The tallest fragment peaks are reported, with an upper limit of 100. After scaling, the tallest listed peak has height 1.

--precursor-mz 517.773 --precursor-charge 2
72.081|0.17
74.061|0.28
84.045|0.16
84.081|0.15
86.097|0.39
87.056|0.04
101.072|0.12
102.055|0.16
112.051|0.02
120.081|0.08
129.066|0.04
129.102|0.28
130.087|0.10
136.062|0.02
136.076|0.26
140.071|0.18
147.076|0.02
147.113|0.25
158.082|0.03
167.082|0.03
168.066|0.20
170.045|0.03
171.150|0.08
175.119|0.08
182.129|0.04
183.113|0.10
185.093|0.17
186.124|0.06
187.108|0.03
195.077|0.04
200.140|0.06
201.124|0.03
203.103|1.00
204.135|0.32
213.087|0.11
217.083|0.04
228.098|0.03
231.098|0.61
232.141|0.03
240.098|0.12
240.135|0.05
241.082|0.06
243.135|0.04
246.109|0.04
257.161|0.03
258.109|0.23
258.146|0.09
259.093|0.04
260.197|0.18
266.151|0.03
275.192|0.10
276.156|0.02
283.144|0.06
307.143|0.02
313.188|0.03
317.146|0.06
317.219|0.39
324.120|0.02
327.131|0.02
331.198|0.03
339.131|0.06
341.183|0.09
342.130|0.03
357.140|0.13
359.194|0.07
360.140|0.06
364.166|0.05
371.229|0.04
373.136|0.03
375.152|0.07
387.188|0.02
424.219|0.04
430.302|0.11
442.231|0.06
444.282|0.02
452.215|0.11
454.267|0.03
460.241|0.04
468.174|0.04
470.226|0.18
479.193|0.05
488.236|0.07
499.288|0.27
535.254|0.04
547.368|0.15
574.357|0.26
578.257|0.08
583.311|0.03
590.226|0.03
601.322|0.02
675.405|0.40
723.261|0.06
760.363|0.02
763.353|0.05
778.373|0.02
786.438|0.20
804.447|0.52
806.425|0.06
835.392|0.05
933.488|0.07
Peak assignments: a1 (74.06), immonium E-18 (84.05), immonium K-17 (84.08), immonium L/I (86.10), immonium E (102.06), y1-18 (129.10), y1-17 (130.09), y1 (147.11), int. SI-18 (183.11), y2-18 (186.12), y2-17 (187.11), int. SI (201.12), a2 (203.10), y2 (204.14), b2-18 (213.09), int. TGS-18 (228.10), b2 (231.10), int. GSI-18 (240.14), int. EE-18 (241.08), int. TGS (246.11), int. GSI (258.15), int. EE (259.09), y3 (317.22), b3-18 (342.13), int. TGSI (359.19), b3 (360.14), int. GSII (371.23), int. ETGS (375.15), y4 (430.30), y6 (574.36), y7 (675.41), y8-18 (786.44), y8 (804.45), y9 (933.49)
Candidate sequences:
* TEETGSIIGK [high]
PTMs: none; Elemental formula: C43H75N11O18; Monoisotopic mass: 1033.5292 Da; Share of listed intensity explained: 58%; Bond coverage: 8 of 9; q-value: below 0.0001; Precursor neutral mass: 1033.531 Da

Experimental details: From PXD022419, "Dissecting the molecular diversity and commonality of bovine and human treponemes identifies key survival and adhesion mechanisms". Conditions of this sample: organism: Treponema phagedenis; material: cell pellet. Proteolytic enzyme: trypsin. MS/MS acquired on Q Exactive.